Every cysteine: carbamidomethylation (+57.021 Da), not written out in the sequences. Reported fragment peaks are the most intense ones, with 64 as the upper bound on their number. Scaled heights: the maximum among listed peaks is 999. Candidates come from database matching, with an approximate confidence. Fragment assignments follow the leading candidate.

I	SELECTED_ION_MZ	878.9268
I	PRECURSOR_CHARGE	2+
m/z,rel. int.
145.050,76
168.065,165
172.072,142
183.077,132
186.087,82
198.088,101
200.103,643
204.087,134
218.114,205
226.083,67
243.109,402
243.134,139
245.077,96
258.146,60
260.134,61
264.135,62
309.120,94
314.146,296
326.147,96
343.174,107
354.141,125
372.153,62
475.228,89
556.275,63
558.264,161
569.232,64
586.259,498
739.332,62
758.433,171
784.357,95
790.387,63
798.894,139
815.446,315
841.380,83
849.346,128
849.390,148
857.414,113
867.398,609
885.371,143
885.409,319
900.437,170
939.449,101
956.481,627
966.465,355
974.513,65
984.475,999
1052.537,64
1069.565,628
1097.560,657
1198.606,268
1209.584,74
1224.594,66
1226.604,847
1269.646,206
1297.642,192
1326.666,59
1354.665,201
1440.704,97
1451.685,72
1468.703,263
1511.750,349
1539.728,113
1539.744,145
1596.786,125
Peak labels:
218.114: y(2)
343.174: b(3)
586.259: b(5)
784.357: b(7)
885.409: b(8)
984.475: b(9)
1097.560: b(10)
1226.604: b(11)
1297.642: b(12)
1354.665: b(13)
1468.703: b(14)
1539.744: b(15)
200.103: y(2)-H2O
326.147: b(3)-NH3
569.232: b(5)-NH3
867.398: b(8)-H2O
966.465: b(9)-H2O
1209.584: b(11)-NH3
1451.685: b(14)-NH3
558.264: a(5)
857.414: a(8)
956.481: a(9)
1069.565: a(10)
1198.606: a(11)
1269.646: a(12)
1326.666: a(13)
1440.704: a(14)
1511.750: a(15)
172.072: internal GN
186.087: internal NA
243.109: internal AGN
243.134: internal IE
314.146: internal NAQ
372.153: internal EAGN
Candidate sequences:
1. RGENEPTTVIEAGNAQA, probability 0.99
Calculated monoisotopic mass: 1755.8388 Da; Protein match: MARVEL domain-containing protein (CELE_K09G1.1, D9N147); Residues: 230-246; Species: Caenorhabditis elegans

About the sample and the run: Organism of origin: Caenorhabditis elegans. Conditions of this sample: strain: syp-4::ha(ie29); gfp::cosa-1(meIs8); genotype: HA-tagged SYP-4, GFP-tagged COSA-1; material: meiotic nuclei from germline; time: young adult (48 hours after L1); medium: peptone-enriched nematode growth medium with E. coli OP50; treatment: bait: anti-HA antibody (SYP-4::HA); extract: anti-HA immunoprecipitation, in-gel digestion. Digestion: chymotrypsin.